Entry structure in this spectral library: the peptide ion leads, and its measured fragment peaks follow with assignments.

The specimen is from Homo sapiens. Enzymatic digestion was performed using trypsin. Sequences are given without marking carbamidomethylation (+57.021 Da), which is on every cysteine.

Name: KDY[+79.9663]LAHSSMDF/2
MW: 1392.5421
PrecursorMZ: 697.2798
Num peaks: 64
281.142 14
323.165 13
334.100 14
390.674 16
397.174 13
404.671 15 b6(2+)
405.279 19
421.137 11 internal SSMD
434.699 11
439.189 17 b7-18(2+)
448.188 13 b7(2+)
448.686 21
467.695 16
473.693 17
491.705 22 b8(2+)
529.378 15
534.723 9
539.740 14
543.722 10
548.221 38 b9-18(2+)
557.225 15 b9(2+)
558.188 14
565.741 11
586.215 15 y5
586.232 9
600.232 10
600.242 25 b4
606.236 19
607.231 14
614.743 100 b10(2+)
614.757 15
623.735 12
623.746 42
630.254 12
633.284 12
637.321 16
640.298 16
640.323 11
665.270 14
674.270 23
679.263 17
679.271 12
679.775 18
688.269 62 precursor-18(2+)
688.291 12
688.340 17
688.758 14 precursor-17(2+)
688.781 49
689.844 19
699.242 10
710.319 11
724.291 10
727.451 14
780.341 12 a6
808.330 14 b6
808.349 40
816.405 10
845.337 23
864.446 15
895.378 14 b7
954.420 12
958.422 21
975.478 11
1266.453 9
P(correct): 99%

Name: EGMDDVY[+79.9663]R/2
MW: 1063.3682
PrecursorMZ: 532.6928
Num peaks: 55
116.143 3
209.567 6
282.053 3
310.139 30
327.449 4
341.294 4
350.405 3
363.114 27
372.235 16
395.262 4
401.112 25
408.751 4
418.146 4 y2
433.135 20 b4
468.171 17 y7(2+)
474.022 5
483.738 22
517.209 15
517.221 16 y3
518.227 23
524.673 28
527.196 35
563.273 23
574.541 3
578.367 8
586.239 3
625.460 3
626.240 13
632.239 11 y4
632.276 23
633.262 25
642.353 20
643.688 3
675.149 26
706.217 21
710.314 16
729.277 10
741.582 10
747.264 100 y5
747.280 22
747.315 23
748.279 26
748.327 12
757.253 18
797.808 3
806.272 4
917.320 13 y7-18
935.328 19 y7
936.730 5
937.358 13
1047.407 3
1148.429 6
1522.388 5
1545.170 3
1677.113 4
P(correct): 99%